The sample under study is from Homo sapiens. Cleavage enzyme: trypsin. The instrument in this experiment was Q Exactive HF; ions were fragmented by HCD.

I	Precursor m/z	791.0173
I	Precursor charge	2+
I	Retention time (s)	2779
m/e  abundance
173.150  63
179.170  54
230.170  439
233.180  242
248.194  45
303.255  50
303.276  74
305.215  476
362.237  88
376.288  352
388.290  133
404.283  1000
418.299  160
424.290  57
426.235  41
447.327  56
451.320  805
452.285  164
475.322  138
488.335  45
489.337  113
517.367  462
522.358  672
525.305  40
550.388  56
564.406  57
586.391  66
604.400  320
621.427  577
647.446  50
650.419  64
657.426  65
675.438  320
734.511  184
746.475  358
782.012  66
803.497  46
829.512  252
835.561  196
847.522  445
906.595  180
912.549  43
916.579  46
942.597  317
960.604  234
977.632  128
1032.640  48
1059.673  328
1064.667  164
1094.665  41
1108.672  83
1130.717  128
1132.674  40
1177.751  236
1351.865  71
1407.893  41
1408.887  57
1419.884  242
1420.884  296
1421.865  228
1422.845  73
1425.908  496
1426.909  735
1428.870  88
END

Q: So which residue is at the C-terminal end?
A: K, lysine.

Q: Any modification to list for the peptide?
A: Yes, as follows: a TMTpro tag on the N-terminus and a TMTpro tag on K10.

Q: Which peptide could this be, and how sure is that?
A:
1) (+304.21)-VLSAATIVAK(+304.21) (confidence 99%)

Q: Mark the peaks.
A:
* 305.22 = tag ion
* 376.29 = a1
* 404.28 = b1
* 451.32 = y1
* 517.37 = b2
* 522.36 = y2
* 586.39 = b3-H2O
* 604.40 = b3
* 621.43 = y3
* 647.45 = a4
* 657.43 = b4-H2O
* 675.44 = b4
* 734.51 = y4
* 746.48 = b5
* 782.01 = p-H2O++
* 829.51 = b6-H2O
* 835.56 = y5
* 847.52 = b6
* 906.60 = y6
* 942.60 = b7-H2O
* 960.60 = b7
* 977.63 = y7
* 1059.67 = b8
* 1064.67 = y8
* 1130.72 = b9
* 1177.75 = y9

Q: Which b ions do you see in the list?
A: b1, b2, b3, b4, b5, b6, b7, b8 and b9.

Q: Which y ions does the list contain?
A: y1, y2, y3, y4, y5, y6, y7, y8 and y9.

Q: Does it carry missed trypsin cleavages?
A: No missed sites.

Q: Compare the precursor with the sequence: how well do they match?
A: m/z calculated: 791.0152. Resulting error: +2.7 ppm.